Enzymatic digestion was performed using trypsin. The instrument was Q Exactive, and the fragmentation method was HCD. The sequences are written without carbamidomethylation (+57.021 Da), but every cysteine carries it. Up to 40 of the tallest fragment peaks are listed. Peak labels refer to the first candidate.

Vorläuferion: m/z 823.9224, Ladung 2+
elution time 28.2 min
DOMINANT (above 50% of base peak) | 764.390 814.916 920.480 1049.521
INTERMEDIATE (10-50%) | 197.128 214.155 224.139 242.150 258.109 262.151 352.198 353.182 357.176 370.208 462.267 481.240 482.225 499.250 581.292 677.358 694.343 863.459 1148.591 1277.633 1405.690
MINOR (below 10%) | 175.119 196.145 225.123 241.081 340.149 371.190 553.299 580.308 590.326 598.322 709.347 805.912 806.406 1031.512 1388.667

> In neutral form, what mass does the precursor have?
A neutral mass of 1645.830 Da follows from (m/z − 1.00728) × 2.

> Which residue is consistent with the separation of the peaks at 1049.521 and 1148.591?
The interval measures 99.070 and matches valine (V), residue mass 99.068.

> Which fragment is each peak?
y_1 (175.119) | y_2 (262.151) | y_4 (462.267) | y_5 (590.326) | y_6 (677.358) | y_7 (764.390) | y_8 (863.459) | y_9 (920.480) | y_10 (1049.521) | y_11 (1148.591) | y_12 (1277.633) | y_13 (1405.690) | b_2 (242.150) | b_3 (370.208) | b_4 (499.250) | b_5 (598.322) | y_10-H2O (1031.512) | y_13-NH3 (1388.667) | y_13-H2O++ (694.343) | b_2-H2O (224.139) | b_2-NH3 (225.123) | b_3-H2O (352.198) | b_3-NH3 (353.182) | b_4-H2O (481.240) | b_4-NH3 (482.225) | b_5-H2O (580.308) | b_5-NH3 (581.292) | b_6-H2O (709.347) | a_2 (214.155) | precursor-H2O++ (814.916) | int QE (258.109) | int QEV (357.176) | int LQE (371.190)

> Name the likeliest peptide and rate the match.
QLQEVEGVSSQSISR
How sure: near certain, 99%
Also possible: -

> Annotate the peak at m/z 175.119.
Peak m/z 175.119 -> y_1: the last residue (R), charge 1+.

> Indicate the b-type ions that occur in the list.
b2, b3, b4 and b5.

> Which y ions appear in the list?
y1, y2, y4, y5, y6, y7, y8, y9, y10, y11, y12 and y13.